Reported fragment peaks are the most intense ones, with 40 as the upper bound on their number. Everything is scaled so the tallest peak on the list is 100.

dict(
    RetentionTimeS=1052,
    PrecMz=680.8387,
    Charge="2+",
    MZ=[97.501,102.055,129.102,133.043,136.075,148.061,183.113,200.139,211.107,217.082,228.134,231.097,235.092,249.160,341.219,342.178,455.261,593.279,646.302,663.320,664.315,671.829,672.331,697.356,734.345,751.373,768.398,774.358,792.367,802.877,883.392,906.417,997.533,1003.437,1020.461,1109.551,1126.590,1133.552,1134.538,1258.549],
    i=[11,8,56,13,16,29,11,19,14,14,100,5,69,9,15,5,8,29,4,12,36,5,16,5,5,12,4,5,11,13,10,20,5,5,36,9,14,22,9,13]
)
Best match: LNLNNQAKTESE [99%]
PTMs: none; Elemental formula: C55H93N17O23; Precursor neutral mass: 1359.663 Da; Residues the ladder does not order: L1-N2, K8-T9
Fragment assignments: 228.134: b2, 235.092: y2, 1020.461: y9, 664.315: y6, 593.279: y5, 148.061: y1, 1133.552: y10, 906.417: y8, 200.139: a2, 672.331: precursor-NH3++, 341.219: b3, 1126.590: b10, 217.082: y2-H2O, 211.107: b2-NH3, 751.373: b7-NH3, 792.367: y7, 1109.551: b10-NH3, 455.261: b4, 102.055: Imm-E, 342.178: int(NLN), 671.829: precursor-H2O++, 997.533: b9, 697.356: b6, 1003.437: y9-NH3, 774.358: y7-H2O, 231.097: int(TE), 646.302: y6-H2O, 768.398: b7

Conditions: Sample conditions: organism: Tityus metuendus; material: crude soluble venom; extract: multi-enzymatic limited digestion (trypsin, Glu-C, chymotrypsin); method: nanoLC-MS/MS, Q Exactive Plus, positive mode, DDA Top12. Fragmentation mode: HCD.